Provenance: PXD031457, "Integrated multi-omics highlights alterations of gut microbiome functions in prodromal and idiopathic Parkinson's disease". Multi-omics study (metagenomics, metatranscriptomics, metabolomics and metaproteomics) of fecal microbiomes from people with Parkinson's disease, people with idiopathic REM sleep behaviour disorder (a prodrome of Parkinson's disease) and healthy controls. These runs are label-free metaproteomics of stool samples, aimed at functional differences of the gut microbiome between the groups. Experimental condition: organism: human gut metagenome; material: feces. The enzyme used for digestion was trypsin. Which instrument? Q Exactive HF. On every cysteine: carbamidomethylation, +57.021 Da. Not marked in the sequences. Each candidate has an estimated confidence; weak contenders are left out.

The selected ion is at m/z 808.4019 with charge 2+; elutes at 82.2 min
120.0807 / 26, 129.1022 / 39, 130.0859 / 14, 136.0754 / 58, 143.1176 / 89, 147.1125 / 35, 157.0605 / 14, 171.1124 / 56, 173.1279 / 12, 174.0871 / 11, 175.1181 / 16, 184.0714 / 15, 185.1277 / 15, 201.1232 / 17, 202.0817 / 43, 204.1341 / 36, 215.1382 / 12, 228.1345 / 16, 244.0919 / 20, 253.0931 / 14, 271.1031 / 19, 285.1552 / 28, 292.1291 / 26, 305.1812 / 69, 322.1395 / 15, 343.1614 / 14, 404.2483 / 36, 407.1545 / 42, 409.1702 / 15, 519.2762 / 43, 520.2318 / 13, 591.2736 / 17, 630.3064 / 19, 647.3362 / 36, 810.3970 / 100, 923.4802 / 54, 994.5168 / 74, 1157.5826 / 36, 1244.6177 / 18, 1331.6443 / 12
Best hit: GLNSSYAIYQDVTGK, high, 99%
Mass error: +0.2 ppm
Share of listed intensity explained: 89%
Bond coverage: 13 of 14
Order not fixed by the main ion series: G1-L2
Peak labels: 147.1125 y1; 204.1341 y2; 305.1812 y3; 404.2483 y4; 519.2762 y5; 647.3362 y6; 810.3970 y7; 923.4802 y8; 994.5168 y9; 1157.5826 y10; 1244.6177 y11; 1331.6443 y12; 171.1124 b2; 285.1552 b3; 129.1022 y1-H2O; 130.0859 y1-NH3; 630.3064 y6-NH3; 143.1176 a2; 173.1279 internal VT-CO; 174.0871 internal NS-CO; 184.0714 internal NS-H2O; 185.1277 internal AI; 201.1232 internal VT; 202.0817 internal NS; 228.1345 internal LN; 244.0919 internal QD; 292.1291 internal YQ; 322.1395 internal SYA; 343.1614 internal QDV; 407.1545 internal YQD; 409.1702 internal SSYA; 136.0754 imm(Y)